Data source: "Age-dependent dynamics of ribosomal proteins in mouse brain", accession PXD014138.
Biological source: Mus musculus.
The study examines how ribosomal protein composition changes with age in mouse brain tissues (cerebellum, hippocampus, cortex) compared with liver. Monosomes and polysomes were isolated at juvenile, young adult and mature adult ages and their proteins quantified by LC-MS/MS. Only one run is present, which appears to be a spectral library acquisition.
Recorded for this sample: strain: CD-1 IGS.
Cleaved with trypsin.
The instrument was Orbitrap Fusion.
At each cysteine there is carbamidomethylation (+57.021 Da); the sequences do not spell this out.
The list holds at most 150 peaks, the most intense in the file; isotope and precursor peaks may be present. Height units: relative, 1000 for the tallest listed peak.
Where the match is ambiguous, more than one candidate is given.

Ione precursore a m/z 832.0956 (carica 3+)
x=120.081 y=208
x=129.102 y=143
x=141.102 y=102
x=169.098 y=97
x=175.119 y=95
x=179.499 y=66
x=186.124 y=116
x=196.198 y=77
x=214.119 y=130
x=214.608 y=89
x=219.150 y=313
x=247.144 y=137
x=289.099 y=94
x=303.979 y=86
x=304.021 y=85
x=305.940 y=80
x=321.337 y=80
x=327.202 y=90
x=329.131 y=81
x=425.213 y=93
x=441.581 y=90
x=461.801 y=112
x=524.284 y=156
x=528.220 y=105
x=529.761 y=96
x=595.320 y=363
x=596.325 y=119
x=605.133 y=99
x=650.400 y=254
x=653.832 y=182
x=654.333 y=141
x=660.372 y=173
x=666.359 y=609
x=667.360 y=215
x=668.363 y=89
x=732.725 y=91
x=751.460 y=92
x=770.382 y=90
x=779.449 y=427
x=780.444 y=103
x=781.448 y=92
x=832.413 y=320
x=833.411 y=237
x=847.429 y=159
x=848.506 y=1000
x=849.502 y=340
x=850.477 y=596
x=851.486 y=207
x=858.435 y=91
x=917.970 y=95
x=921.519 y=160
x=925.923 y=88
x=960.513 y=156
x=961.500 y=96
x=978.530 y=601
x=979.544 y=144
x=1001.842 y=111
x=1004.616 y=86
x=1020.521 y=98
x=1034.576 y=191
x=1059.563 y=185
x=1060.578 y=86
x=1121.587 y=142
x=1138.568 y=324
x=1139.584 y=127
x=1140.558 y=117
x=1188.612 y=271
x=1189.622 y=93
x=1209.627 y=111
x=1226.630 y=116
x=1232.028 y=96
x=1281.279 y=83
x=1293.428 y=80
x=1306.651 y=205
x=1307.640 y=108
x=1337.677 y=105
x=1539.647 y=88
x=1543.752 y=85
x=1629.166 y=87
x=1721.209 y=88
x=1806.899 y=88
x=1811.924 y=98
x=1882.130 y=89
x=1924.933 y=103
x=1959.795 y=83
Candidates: {"FVDDEKILVEPACGAALAAVYSR": 0.99}
Modified residues: only the fixed ones; Elemental formula: C111H176N28O35S; Monoisotopic mass: 2493.2574 Da; Mass error: +3.0 ppm; Share of listed intensity explained: 50%; Protein: L-serine dehydratase/L-threonine deaminase (Sds, Q8VBT2); Protein positions: 258-280; Stretches of unproven order: F1-V2, D3-I7, Y21-S22
Assigned peaks:
ion	m/z
imm(F)	120.081
int(PA-CO)	141.102
int(PA)	169.098
y1	175.119
a2	219.150
b2	247.144
int(ACG)	289.099
y3	425.213
y4	524.284
int(PACGAA)	528.220
y5	595.320
y5 iso1	596.325
y13^2	653.832
y13^2 iso1	654.333
y6	666.359
y6 iso1	667.360
y6 iso2	668.363
y7	779.449
b7	847.429
y8	850.477
y8 iso1	851.486
b16^2	858.435
y9	921.519
b8	960.513
y10-NH3	961.500
y10	978.530
b9	1059.563
y11	1138.568
b10	1188.612
b10 iso1	1189.622
y12	1209.627
y13	1306.651
b17-NH3	1811.924
Probable co-eluting peptide: NVLDTSWPTPPPALR, 2+, precursor 832.44. Ions: b2 214.119, b3 327.202, y6 650.400, y8 848.506, y9 1034.576